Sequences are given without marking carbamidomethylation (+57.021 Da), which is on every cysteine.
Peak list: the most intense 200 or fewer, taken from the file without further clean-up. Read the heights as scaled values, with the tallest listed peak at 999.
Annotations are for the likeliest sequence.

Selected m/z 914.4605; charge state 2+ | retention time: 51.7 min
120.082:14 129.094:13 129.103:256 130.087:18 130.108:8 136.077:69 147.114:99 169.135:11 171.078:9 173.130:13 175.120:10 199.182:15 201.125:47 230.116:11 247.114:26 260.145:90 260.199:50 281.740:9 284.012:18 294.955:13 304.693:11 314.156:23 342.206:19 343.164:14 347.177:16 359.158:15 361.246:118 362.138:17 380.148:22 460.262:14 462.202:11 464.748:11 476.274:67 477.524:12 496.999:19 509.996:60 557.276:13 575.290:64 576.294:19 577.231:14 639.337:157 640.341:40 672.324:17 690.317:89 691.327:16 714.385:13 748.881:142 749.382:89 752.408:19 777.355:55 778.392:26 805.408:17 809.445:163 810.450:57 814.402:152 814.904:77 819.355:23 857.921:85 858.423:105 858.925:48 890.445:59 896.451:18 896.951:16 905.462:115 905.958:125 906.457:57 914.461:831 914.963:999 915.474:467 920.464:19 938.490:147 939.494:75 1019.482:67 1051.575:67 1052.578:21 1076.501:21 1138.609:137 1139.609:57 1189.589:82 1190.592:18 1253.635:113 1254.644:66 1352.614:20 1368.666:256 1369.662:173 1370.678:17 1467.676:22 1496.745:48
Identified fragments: 129.103 [y1-H2O] | 130.087 [y1-NH3] | 130.108 [y1-H2O 13C] | 136.077 [Y immonium] | 147.114 [y1] | 173.130 [a2] | 201.125 [b2] | 260.145 [internal MK] | 260.199 [y2] | 314.156 [b3-H2O] | 347.177 [internal SMK] | 359.158 [internal KDD] | 361.246 [y3] | 362.138 [internal YDT-H2O] | 380.148 [internal YDT] | 460.262 [b4] | 462.202 [internal SMKD] | 476.274 [y4] | 557.276 [b5-H2O] | 575.290 [b5] | 576.294 [b5 13C] | 639.337 [y5] | 640.341 [y5 13C] | 690.317 [b6] | 748.881 [y13²⁺] | 749.382 [y13²⁺ 13C] | 777.355 [b7] | 805.408 [y14-H2O²⁺] | 809.445 [y7] | 810.450 [y7 13C] | 814.402 [y14²⁺] | 814.904 [y14²⁺ 13C] | 857.921 [y15²⁺] | 858.423 [y15²⁺ 13C] | 858.925 [y15²⁺ 13C2] | 890.445 [b8] | 905.462 [precursor-H2O²⁺] | 905.958 [precursor-H2O²⁺ 13C] | 906.457 [precursor-H2O²⁺ 13C2] | 914.461 [precursor²⁺] | 914.963 [precursor²⁺ 13C] | 938.490 [y8] | 939.494 [y8 13C] | 1019.482 [b9] | 1051.575 [y9] | 1052.578 [y9 13C] | 1076.501 [b10] | 1138.609 [y10] | 1139.609 [y10 13C] | 1189.589 [b11] | 1190.592 [b11 13C] | 1253.635 [y11] | 1254.644 [y11 13C] | 1368.666 [y12] | 1369.662 [y12 13C] | 1467.676 [b13] | 1496.745 [y13]
ID: LSMKDDSIEGIYDTLK 0.99
PTMs: none; Molecular formula: C79H130N18O29S; Monoisotopic mass: 1826.8972 Da; Precursor error: +5.1 ppm; Share of listed intensity explained: 86%; Bonds covered: 15 of 15; Protein: Ribonucleoside-diphosphate reductase large subunit (RRM1, P23921); Residues: 221-236; Organism: Homo sapiens; Neutral mass: 1826.906 Da; Order not fixed by the main ion series: none

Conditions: Source organism: Homo sapiens. The experiment used HCD for fragmentation.